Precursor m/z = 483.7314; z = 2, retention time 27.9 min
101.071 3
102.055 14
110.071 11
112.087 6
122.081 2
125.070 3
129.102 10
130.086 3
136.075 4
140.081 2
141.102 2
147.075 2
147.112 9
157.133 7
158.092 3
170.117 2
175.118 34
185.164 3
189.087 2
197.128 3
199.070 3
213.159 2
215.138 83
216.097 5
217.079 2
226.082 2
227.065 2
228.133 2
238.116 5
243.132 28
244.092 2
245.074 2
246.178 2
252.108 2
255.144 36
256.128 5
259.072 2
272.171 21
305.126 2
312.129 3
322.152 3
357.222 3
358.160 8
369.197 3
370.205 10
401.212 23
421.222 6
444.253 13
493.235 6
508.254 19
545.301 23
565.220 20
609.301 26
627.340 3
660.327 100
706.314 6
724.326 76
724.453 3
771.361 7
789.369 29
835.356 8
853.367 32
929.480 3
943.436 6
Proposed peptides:
#1 LEDTSVM(ox)R, confident
Modifications: oxidation on M7
Monoisotopic mass: 965.4488 Da
Neutral mass: 965.448 Da
Residues the ladder does not order: none
Peak annotations: 175.118 is y1 +R; 322.152 is y2 +M(ox); 421.222 is y3 +V; 508.254 is y4 +S; 609.301 is y5 +T; 724.326 is y6 +D; 853.367 is y7 +E; 243.132 is b2 +LE; 358.160 is b3 +D; 158.092 is y1-NH3; 305.126 is y2-NH3; 357.222 is y3-CH4SO; 444.253 is y4-CH4SO; 545.301 is y5-CH4SO; 660.327 is y6-CH4SO; 706.314 is y6-H2O; 789.369 is y7-CH4SO; 835.356 is y7-H2O; 215.138 is a2; 189.087 is int. TS; 199.070 is int. DT-H2O; 217.079 is int. DT; 227.065 is int. ED-H2O; 245.074 is int. ED; 102.055 is immonium E; 112.087 is immonium R-NH3

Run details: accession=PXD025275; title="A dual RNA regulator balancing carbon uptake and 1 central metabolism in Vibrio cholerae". The sample comes from Vibrio cholerae O1 biovar El Tor str. N16961. Conditions of this sample: material: cell lysate immunoprecipitate; genotype: wild type with empty vector control; treatment: anti-FLAG pull-down; medium: LB; time: mid-log phase. Digestion enzyme: trypsin. Instrument: Q Exactive Plus; fragmentation: HCD.